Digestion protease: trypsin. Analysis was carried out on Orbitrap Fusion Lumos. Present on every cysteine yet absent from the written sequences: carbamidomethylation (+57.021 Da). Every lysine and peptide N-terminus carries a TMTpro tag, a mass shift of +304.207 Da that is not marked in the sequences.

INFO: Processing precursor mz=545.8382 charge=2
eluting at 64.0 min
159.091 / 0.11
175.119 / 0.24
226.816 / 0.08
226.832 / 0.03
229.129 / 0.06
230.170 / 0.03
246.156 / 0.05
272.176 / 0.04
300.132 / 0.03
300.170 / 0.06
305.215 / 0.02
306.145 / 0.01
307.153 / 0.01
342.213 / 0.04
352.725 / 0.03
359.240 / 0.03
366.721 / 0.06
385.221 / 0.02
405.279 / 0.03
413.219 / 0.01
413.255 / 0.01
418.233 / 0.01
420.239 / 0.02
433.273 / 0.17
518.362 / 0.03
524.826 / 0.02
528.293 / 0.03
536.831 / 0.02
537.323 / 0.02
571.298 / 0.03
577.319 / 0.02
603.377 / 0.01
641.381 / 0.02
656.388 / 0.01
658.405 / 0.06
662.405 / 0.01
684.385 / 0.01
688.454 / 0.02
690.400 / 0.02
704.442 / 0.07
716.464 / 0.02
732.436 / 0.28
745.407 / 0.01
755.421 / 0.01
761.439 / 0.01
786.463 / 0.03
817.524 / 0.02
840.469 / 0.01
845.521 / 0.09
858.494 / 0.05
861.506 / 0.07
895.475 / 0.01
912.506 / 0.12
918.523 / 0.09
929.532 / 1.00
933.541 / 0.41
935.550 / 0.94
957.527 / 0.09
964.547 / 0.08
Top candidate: AGWLLAR (favoured)
Precursor neutral mass: 1089.662 Da
Explained peaks: {"159.091": "imm. W", "175.119": "y(1)+", "229.129": "y(2)-NH3+", "246.156": "y(2)+", "305.215": "cleaved tag", "342.213": "y(3)-NH3+", "359.240": "y(3)+", "405.279": "a(2)+", "413.255": "internal WLL", "433.273": "b(2)+", "536.831": "prec-H2O++", "537.323": "prec-NH3++", "641.381": "y(5)-NH3+", "658.405": "y(5)+", "704.442": "a(4)+", "732.436": "b(4)+", "817.524": "a(5)+", "845.521": "b(5)+"}